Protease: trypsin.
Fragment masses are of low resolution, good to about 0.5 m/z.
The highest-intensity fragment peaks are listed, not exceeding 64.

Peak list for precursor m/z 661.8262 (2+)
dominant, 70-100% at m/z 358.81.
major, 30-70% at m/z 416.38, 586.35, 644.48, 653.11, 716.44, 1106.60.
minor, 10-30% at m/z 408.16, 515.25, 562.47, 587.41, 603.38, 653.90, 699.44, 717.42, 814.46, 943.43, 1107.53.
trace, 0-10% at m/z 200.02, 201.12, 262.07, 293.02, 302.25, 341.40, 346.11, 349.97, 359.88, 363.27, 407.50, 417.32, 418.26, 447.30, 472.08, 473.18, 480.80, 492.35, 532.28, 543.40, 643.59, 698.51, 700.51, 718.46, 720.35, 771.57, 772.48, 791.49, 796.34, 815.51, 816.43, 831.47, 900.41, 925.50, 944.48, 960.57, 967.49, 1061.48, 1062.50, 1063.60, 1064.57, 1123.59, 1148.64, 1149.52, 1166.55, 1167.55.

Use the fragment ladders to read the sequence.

Precursor: m/z 661.8262; charge: 2+; neutral mass: 1321.638 Da.

y ions read from the C-terminal end; the starting point is water plus a proton (19.018):
y2 262.07: +243.05 = a gap that may be D + K/Q, or E + N, or G + W, or R + S (this step gives no order)
y3 418.26: +156.19 = R
y4 532.28: +114.02 = N
y5 603.38: +71.10 = A
y6 716.44: +113.06 = L/I
y7 831.47: +115.03 = D
y8 960.57: +129.10 = E
y9 1123.59: +163.02 = Y
From the last y ion to the whole peptide (MH+): 199.06 = a gap that may be A + K/Q (this step gives no order)

b fragments, read from the N-terminus, starting with one proton (1.007):
b2 200.02: +199.01 = a gap that may be A + K/Q (this step gives no order)
b3 363.27: +163.25 = Y
b4 492.35: +129.08 = E
b6 720.35: +228.00 = a gap that may be D + L/I, or E + V, or M + P, or N + N (this step gives no order)
b7 791.49: +71.14 = A
b9 1061.48: +269.99 = a gap that may be N + R (this step gives no order)
b10 1148.64: +87.16 = S
Remainder from the last b ion to MH+ minus water: 155.99 = R

Sequence with mass gaps: (199.01 Da)YEDLANRSR. L = Leu or Ile.

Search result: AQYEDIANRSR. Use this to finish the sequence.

AQ accounts for the 199.01 gap (calc. 199.096).
The peptide's calculated mass is 1321.637 Da.

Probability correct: 99%
What each peak is: 358.81 -> y6++ | 653.11 -> precursor-H2O++ | 716.44 -> y6 | 586.35 -> y5-NH3 | 416.38 -> y7++ | 1106.60 -> y9-NH3 | 562.47 -> y9++ | 814.46 -> y7-NH3 | 943.43 -> y8-NH3 | 515.25 -> y4-NH3 | 1107.53 -> y9-NH3 isotope | 717.42 -> y6 isotope | 699.44 -> y6-NH3 | 587.41 -> y5-NH3 isotope | 603.38 -> y5 | 831.47 -> y7 | 1148.64 -> b10 | 1061.48 -> b9 | 363.27 -> b3 | 262.07 -> y2 | 944.48 -> y8-NH3 isotope | 815.51 -> y7-NH3 isotope | 480.80 -> y8++ | 532.28 -> y4 | 200.02 -> b2 | 1149.52 -> b10 isotope | 700.51 -> y6-NH3 isotope | 1123.59 -> y9 | 698.51 -> y6-H2O | 492.35 -> b4 | 1062.50 -> b9 isotope | 302.25 -> y5++ | 418.26 -> y3 | 960.57 -> y8 | 720.35 -> b6 | 346.11 -> b3-NH3 | 791.49 -> b7